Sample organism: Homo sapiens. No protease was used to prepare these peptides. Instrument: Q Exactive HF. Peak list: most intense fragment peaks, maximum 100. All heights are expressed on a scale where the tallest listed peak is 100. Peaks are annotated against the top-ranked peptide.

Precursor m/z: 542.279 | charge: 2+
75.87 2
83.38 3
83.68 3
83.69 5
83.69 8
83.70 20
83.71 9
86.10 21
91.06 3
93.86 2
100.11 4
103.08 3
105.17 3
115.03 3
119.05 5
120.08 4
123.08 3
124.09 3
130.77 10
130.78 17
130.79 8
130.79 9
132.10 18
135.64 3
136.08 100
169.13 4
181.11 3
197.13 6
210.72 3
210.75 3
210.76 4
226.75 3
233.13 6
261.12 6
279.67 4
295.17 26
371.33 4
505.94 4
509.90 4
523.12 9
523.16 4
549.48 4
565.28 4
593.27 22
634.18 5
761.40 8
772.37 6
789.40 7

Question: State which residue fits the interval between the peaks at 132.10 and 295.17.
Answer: For a gap of 163.07, the match is tyrosine (Y), with residue mass 163.06.

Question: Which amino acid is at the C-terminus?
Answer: Leucine or isoleucine (L/I).

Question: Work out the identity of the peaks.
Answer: 132.10 -> y1; 295.17 -> y2; 261.12 -> b2; 593.27 -> b5; 789.40 -> b7; 772.37 -> b7-NH3; 233.13 -> a2; 565.28 -> a5; 761.40 -> a7; 169.13 -> int PV-CO; 197.13 -> int PV; 86.10 -> imm. L/I; 120.08 -> imm. F; 136.08 -> imm. Y

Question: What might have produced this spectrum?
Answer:
  PYFNAPVYL, 98%

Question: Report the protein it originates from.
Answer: H/ACA ribonucleoprotein complex subunit 1 (GAR1, Q9NY12), residues 96 to 104.

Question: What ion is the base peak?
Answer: That peak, m/z 136.08, is imm. Y: the immonium ion of tyrosine.

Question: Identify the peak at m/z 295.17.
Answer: The peak at m/z 295.17 is y2: the last 2 residues (YL), charge 1+.